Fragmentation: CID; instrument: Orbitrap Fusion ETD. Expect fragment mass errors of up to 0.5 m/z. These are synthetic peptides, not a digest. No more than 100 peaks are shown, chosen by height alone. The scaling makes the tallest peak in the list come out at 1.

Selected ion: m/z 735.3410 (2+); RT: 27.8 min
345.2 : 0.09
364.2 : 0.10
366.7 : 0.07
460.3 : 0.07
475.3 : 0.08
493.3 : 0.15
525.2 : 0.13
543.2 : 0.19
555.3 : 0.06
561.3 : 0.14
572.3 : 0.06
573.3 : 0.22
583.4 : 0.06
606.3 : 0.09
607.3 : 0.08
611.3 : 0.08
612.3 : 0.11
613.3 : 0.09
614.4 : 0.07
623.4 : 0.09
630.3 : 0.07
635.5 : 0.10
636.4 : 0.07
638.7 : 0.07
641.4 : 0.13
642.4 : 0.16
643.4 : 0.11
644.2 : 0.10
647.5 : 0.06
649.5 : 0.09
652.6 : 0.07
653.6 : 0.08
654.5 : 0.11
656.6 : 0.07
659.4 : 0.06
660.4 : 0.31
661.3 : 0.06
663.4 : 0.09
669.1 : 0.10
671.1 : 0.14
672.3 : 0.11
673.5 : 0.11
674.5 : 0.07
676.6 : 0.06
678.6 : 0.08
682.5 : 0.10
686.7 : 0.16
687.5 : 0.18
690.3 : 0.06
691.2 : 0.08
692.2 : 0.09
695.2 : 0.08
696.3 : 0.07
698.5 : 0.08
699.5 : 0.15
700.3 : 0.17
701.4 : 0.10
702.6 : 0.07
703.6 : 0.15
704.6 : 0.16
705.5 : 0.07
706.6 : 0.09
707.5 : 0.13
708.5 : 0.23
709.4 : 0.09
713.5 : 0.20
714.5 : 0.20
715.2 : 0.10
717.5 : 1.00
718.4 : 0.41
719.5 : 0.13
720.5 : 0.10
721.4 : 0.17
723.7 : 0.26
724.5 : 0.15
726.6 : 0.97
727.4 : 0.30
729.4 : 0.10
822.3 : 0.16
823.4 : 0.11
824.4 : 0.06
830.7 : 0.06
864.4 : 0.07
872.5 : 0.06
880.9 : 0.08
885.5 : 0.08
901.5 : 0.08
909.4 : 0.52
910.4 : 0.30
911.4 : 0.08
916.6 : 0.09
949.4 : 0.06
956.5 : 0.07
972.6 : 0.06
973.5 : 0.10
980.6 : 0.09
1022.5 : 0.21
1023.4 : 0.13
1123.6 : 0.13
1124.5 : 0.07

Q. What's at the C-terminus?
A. Lysine, i.e. K.

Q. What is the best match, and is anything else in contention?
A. TSGTTLSTDLEC(+57.02)GK (0.99)

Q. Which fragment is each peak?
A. 364.2 [y3]; 493.3 [y4]; 543.2 [b6-H2O]; 561.3 [b6]; 606.3 [y5]; 630.3 [b7-H2O]; 641.4 [y12(2+)]; 726.6 [precursor-H2O(2+)]; 822.3 [y7]; 823.4 [y7+i]; 864.4 [b9]; 909.4 [y8]; 910.4 [y8+i]; 949.4 [a10]; 1022.5 [y9]; 1023.4 [y9+i]; 1123.6 [y10]; 1124.5 [y10+i]